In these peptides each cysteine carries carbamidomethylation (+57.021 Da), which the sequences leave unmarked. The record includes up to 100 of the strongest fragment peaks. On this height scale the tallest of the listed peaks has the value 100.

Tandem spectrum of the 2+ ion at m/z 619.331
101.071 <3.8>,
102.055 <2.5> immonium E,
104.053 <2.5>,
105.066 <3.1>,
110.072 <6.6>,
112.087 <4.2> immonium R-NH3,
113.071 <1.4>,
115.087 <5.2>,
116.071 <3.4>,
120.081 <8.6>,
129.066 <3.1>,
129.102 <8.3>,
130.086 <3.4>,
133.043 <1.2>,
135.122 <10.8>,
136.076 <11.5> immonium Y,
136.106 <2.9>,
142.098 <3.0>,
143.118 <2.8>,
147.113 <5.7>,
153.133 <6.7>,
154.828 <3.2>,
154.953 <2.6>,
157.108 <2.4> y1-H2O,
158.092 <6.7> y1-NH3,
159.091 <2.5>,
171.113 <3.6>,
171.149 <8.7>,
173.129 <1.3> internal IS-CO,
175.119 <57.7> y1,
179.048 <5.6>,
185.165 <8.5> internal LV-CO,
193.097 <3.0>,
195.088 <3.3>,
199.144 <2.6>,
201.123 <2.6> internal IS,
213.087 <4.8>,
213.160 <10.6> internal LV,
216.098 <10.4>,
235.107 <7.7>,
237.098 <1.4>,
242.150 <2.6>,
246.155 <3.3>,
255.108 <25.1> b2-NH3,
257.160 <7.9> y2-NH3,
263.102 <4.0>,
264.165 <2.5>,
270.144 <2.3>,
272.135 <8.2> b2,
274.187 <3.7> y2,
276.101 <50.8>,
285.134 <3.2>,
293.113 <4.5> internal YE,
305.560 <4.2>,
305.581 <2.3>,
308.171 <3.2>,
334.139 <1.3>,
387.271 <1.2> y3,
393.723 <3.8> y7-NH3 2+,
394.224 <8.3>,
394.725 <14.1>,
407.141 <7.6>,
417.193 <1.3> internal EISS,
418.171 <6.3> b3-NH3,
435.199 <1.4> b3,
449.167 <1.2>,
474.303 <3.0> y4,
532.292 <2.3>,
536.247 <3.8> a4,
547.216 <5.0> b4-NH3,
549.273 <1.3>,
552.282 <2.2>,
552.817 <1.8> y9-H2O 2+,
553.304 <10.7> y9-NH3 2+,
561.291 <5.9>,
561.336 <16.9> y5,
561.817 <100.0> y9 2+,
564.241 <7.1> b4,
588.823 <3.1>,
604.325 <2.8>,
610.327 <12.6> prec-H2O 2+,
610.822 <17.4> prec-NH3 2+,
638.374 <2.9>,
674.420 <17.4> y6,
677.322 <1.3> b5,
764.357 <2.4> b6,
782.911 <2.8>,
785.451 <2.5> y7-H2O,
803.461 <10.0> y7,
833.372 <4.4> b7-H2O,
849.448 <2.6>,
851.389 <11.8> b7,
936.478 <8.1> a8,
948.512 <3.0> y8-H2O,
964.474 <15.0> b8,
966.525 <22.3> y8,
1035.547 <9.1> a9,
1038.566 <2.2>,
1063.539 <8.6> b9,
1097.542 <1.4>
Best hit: DRYEISSLVR
Probability correct: 0.99
Runners-up: none found
PTMs: none; Molecular formula: C53H88N16O18; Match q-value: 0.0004; Protein match: Aggrecan core protein (Acan, Q61282)

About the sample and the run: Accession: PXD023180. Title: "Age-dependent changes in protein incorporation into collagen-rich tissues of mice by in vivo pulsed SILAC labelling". The analysed material came from Mus musculus. The protease used was trypsin. The data were collected using HCD fragmentation.